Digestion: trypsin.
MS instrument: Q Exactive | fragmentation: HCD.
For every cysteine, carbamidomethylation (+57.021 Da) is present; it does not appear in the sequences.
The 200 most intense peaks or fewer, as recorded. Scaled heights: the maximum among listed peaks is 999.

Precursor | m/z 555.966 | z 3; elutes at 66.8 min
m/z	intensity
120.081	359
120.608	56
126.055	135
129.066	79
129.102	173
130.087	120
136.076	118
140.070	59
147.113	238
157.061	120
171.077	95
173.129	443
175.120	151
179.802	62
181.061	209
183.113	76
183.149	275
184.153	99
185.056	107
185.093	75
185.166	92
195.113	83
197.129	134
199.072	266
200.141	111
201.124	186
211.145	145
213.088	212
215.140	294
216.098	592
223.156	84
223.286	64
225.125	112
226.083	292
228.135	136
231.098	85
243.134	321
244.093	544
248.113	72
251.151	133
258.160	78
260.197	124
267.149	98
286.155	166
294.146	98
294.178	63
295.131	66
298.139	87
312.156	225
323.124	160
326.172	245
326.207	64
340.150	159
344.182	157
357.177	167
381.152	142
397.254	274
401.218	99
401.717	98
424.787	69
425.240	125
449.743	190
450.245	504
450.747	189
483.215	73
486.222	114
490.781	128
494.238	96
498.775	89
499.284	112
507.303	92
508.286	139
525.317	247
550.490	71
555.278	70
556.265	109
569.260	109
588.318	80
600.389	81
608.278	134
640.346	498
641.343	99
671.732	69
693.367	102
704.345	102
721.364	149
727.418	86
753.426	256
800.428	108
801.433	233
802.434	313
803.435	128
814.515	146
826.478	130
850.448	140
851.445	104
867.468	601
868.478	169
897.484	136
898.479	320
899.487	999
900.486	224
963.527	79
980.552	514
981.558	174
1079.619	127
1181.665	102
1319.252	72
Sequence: NELETVLNLDQHLK
Probability correct: 0.99
PTMs: none
Matched intensity: 37%
Precursor neutral mass: 1664.876 Da
Stretches of unproven order: N1-E2
Peaks accounted for:
ion	m/z
y7	867.468
a2	216.098
b2	244.093
y8	980.552
y5	640.346
b2-H2O	226.083
y3	397.254
y6	753.426
y4	525.317
LET-H2O internal	326.172
y1	147.113
y8+i	981.558
y1-H2O	129.102
y7+i	868.478
b3	357.177
b3-NH3	340.150
LET internal	344.182
DQH internal	381.152
y7-NH3	850.448
y4-NH3	508.286
y8²⁺	490.781
y9	1079.619
y2	260.197
y1-NH3	130.087
b4	486.222
b5-H2O	569.260
y7-NH3+i	851.445
LDQH internal	494.238
y4-H2O	507.303
y8-NH3	963.527